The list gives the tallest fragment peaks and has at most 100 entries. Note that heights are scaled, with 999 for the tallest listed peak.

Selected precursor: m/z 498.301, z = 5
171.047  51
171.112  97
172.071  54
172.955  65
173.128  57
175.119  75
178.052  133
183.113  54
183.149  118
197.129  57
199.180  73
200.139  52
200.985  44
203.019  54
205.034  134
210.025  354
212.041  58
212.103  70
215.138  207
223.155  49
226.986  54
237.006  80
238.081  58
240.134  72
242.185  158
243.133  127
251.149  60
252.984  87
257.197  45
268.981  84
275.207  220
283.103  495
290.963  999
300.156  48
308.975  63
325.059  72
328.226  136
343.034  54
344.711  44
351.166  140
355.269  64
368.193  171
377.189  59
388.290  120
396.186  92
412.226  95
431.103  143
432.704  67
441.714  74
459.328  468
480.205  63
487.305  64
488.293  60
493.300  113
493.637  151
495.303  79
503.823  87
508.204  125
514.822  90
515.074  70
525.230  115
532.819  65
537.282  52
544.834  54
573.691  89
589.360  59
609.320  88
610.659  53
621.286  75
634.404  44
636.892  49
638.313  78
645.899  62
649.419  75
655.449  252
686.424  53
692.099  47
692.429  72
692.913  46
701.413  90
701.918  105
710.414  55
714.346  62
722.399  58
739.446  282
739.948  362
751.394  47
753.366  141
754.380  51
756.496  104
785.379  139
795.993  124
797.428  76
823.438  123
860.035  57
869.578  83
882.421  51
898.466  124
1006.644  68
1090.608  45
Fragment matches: 283.10 b3-H2O; 459.33 y4; 739.95 y13(2+)+i; 739.45 y13(2+); 655.45 y6; 275.21 y2; 493.64 y13(3+)+i; 328.23 y6(2+); 795.99 y14(2+); 388.29 y3; 525.23 b5-H2O; 493.30 y13(3+); 756.50 y7; 396.19 b4-H2O; 573.69 y15(3+); 503.82 y9(2+); 869.58 y8; 638.31 b6-H2O; 692.43 y18(3+)+i; 1006.64 y9; 355.27 internal LLK; 722.40 internal PNFLHL; 860.04 y15(2+); 751.39 b7-H2O; 692.10 y18(3+); 1090.61 b10-NH3; 257.20 y2-H2O
Leading candidate: EGNLELLKIPNFLHLTPVAIKK
Match confidence: 0.99
Modified residues: none | Formula: C117H195N29O30 | Monoisotopic mass: 2486.4625 Da | Share of listed intensity explained: 36% | Backbone bonds with an ion: 11 of 21 | Protein match: Small ribosomal subunit protein mS35 (MRPS35, P82673) | Location: 100-121 | Taxon: Homo sapiens | Precursor neutral mass: 2486.469 Da

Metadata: The study's record names Homo sapiens and Mus musculus. Enzyme used for proteolysis: trypsin. Run on Q Exactive.